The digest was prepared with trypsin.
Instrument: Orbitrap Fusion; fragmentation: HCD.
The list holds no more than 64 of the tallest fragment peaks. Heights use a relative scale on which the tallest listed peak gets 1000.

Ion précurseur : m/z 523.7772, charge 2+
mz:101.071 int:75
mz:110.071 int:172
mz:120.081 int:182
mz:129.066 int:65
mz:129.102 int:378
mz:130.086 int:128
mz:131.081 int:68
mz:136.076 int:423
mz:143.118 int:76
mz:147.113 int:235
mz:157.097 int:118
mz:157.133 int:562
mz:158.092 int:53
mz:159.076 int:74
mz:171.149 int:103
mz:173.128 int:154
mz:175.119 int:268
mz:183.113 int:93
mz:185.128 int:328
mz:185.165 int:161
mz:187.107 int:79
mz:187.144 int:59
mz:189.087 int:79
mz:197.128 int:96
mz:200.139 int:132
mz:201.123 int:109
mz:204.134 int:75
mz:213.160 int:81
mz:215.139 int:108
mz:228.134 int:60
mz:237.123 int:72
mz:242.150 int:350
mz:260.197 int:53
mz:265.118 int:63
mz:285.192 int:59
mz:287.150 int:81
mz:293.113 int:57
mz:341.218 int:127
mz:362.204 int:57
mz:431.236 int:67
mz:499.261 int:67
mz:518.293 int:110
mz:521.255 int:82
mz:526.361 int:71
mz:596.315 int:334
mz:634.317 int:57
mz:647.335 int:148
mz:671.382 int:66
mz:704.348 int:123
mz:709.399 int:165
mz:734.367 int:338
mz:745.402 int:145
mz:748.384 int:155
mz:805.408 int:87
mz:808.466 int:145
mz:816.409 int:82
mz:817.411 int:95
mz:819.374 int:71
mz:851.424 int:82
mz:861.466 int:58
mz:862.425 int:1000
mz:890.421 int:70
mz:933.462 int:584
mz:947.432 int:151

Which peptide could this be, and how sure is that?
IAGASEETLR - very strong, 99%

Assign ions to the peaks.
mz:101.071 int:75 unassigned
mz:110.071 int:172 unassigned
mz:120.081 int:182 unassigned
mz:129.066 int:65 unassigned
mz:129.102 int:378 unassigned
mz:130.086 int:128 unassigned
mz:131.081 int:68 unassigned
mz:136.076 int:423 unassigned
mz:143.118 int:76 unassigned
mz:147.113 int:235 unassigned
mz:157.097 int:118 unassigned
mz:157.133 int:562 a2
mz:158.092 int:53 y1-17
mz:159.076 int:74 unassigned
mz:171.149 int:103 unassigned
mz:173.128 int:154 unassigned
mz:175.119 int:268 y1
mz:183.113 int:93 unassigned
mz:185.128 int:328 b2
mz:185.165 int:161 unassigned
mz:187.107 int:79 unassigned
mz:187.144 int:59 unassigned
mz:189.087 int:79 unassigned
mz:197.128 int:96 unassigned
mz:200.139 int:132 unassigned
mz:201.123 int:109 unassigned
mz:204.134 int:75 unassigned
mz:213.160 int:81 unassigned
mz:215.139 int:108 unassigned
mz:228.134 int:60 unassigned
mz:237.123 int:72 unassigned
mz:242.150 int:350 b3
mz:260.197 int:53 unassigned
mz:265.118 int:63 unassigned
mz:285.192 int:59 unassigned
mz:287.150 int:81 unassigned
mz:293.113 int:57 unassigned
mz:341.218 int:127 unassigned
mz:362.204 int:57 unassigned
mz:431.236 int:67 unassigned
mz:499.261 int:67 unassigned
mz:518.293 int:110 y4
mz:521.255 int:82 unassigned
mz:526.361 int:71 unassigned
mz:596.315 int:334 unassigned
mz:634.317 int:57 unassigned
mz:647.335 int:148 y5
mz:671.382 int:66 unassigned
mz:704.348 int:123 unassigned
mz:709.399 int:165 unassigned
mz:734.367 int:338 y6
mz:745.402 int:145 unassigned
mz:748.384 int:155 unassigned
mz:805.408 int:87 y7
mz:808.466 int:145 unassigned
mz:816.409 int:82 unassigned
mz:817.411 int:95 unassigned
mz:819.374 int:71 unassigned
mz:851.424 int:82 unassigned
mz:861.466 int:58 unassigned
mz:862.425 int:1000 y8
mz:890.421 int:70 unassigned
mz:933.462 int:584 y9
mz:947.432 int:151 unassigned

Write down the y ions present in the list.
y1, y4, y5, y6, y7, y8 and y9.

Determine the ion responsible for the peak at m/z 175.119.
The peak at m/z 175.119 is the ion y1, which here means the last residue (R), charge 1+.

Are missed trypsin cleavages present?
No, none.

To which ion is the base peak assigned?
That's y8 at m/z 862.425, in other words the last 8 residues (GASEETLR), charge 1+.